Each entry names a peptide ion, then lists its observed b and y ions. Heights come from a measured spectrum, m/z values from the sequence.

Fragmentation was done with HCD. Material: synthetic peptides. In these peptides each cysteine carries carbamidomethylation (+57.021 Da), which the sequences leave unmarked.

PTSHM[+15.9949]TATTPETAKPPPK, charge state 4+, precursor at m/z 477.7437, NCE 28
147.113 120 y1
171.113 110 y3²⁺
199.108 150 b2
212.103 110 b4²⁺
219.639 60 y4²⁺
244.166 160 y2
283.687 30 y5²⁺
285.621 240 b5²⁺
319.205 30 y6²⁺
322.187 40 y9³⁺
336.145 230 b6²⁺
341.218 200 y3
369.729 170 y7²⁺
371.663 200 b7²⁺
422.187 100 b8²⁺
423.199 220 b4
438.271 979 y4
472.711 280 b9²⁺
482.777 999 y9²⁺
490.901 40 b14³⁺
495.925 30 y14³⁺
523.252 240 b15³⁺
533.301 190 y10²⁺
555.603 30 b16³⁺
566.366 150 y5
570.234 30 b5
570.622 110 y16³⁺
583.824 160 y11²⁺
585.758 130 b11²⁺
604.305 190 y17³⁺
619.343 70 y12²⁺
636.282 60 b12²⁺
637.403 180 y6
669.867 130 y13²⁺
671.282 30 b6
671.801 30 b13²⁺
738.451 330 y7
742.319 60 b7
784.375 20 b15²⁺
843.367 60 b8
867.493 100 y8
944.414 170 b9
964.546 260 y9

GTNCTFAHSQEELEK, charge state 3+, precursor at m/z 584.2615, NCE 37
147.113 839 y1
159.076 500 b2
273.119 50 b3
276.155 460 y2
389.239 390 y3
500.241 659 y8²⁺
535.759 380 y9²⁺
609.293 509 y10²⁺
617.251 90 b11²⁺
647.325 220 y5
659.817 380 y11²⁺
739.833 320 y12²⁺
775.383 200 y6
796.854 130 y13²⁺
862.415 999 y7
999.474 529 y8
1070.511 380 y9
1217.580 170 y10

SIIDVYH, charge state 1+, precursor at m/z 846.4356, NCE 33
156.077 999 y1
201.123 519 b2
314.207 130 b3
319.140 929 y2
418.208 200 y3
429.234 699 b4
528.303 140 b5
533.235 190 y4
646.320 90 y5

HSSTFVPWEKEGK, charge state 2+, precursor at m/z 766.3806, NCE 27
204.134 90 y2
225.098 480 b2
312.130 20 b3
333.177 130 y3
413.178 50 b4
461.272 160 y4
560.246 110 b5
590.314 30 y5
659.315 639 b6
664.817 150 b11²⁺
693.328 150 b12²⁺
697.851 160 y12²⁺
776.394 30 y6
873.446 999 y7
972.515 160 y8
1071.489 80 b9
1119.583 160 y9
1220.631 40 y10
1307.663 310 y11
1394.695 190 y12

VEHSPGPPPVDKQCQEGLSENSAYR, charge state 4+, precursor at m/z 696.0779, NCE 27
175.119 50 y1
229.118 20 b2
304.145 50 b6²⁺
305.651 20 y5²⁺
338.182 100 y2
352.672 709 b7²⁺
366.177 80 b3
370.172 30 y6²⁺
401.198 919 b8²⁺
409.219 160 y3
413.688 130 y7²⁺
449.725 160 b9²⁺
453.209 200 b4
470.230 40 y8²⁺
496.251 230 y4
498.741 20 y9²⁺
499.259 70 b10²⁺
550.262 20 b5
552.931 20 b15³⁺
556.772 30 b11²⁺
595.946 60 b16³⁺
607.283 999 b6
610.294 519 y5
614.953 130 b17³⁺
620.820 10 b12²⁺
652.648 30 b18³⁺
660.974 30 y17³⁺
681.658 50 b19³⁺
684.849 20 b13²⁺
693.325 200 y18³⁺
704.336 200 b7
725.676 130 y19³⁺
739.337 290 y6
764.864 30 b14²⁺
777.034 20 y21³⁺
791.697 20 b22³⁺
801.389 40 b8
826.369 759 y7
828.894 70 b15²⁺
835.384 40 y14²⁺
892.897 140 y15²⁺
893.415 230 b16²⁺
921.926 500 b17²⁺
939.453 80 y8
942.431 140 y16²⁺
978.468 190 b18²⁺
990.958 879 y17²⁺
996.474 190 y9
1021.984 50 b19²⁺
1039.484 549 y18²⁺
1086.505 20 b20²⁺
1088.010 10 y19²⁺
1112.537 20 b11
1125.517 50 y10
1253.576 20 y11
1413.606 10 y12

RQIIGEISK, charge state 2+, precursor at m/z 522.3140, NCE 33
147.113 280 y1
234.145 609 y2
284.682 10 b5²⁺
285.167 20 b2
347.229 130 y3
349.203 20 b6²⁺
398.251 60 b3
449.261 30 b8²⁺
476.271 10 y4
511.335 140 b4
533.293 60 y5
568.357 130 b5
646.377 20 y6
697.399 999 b6
759.461 10 y7
810.483 290 b7
897.515 150 b8

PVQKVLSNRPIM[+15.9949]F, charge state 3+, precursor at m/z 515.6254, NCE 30
166.086 707 y1
197.128 384 b2
276.679 123 b5²⁺
313.122 307 y2
325.187 292 b3
333.221 138 b6²⁺
376.737 31 b7²⁺
453.282 184 b4
511.809 292 b9²⁺
523.258 92 y4
552.350 184 b5
560.335 123 b10²⁺
610.845 169 y10²⁺
616.877 999 b11²⁺
665.434 61 b6
674.874 261 y11²⁺
679.360 61 y5
690.395 569 b12²⁺
724.408 277 y12²⁺
752.466 15 b7
793.403 169 y6
880.435 399 y7
993.519 215 y8
1092.587 108 y9
1220.682 31 y10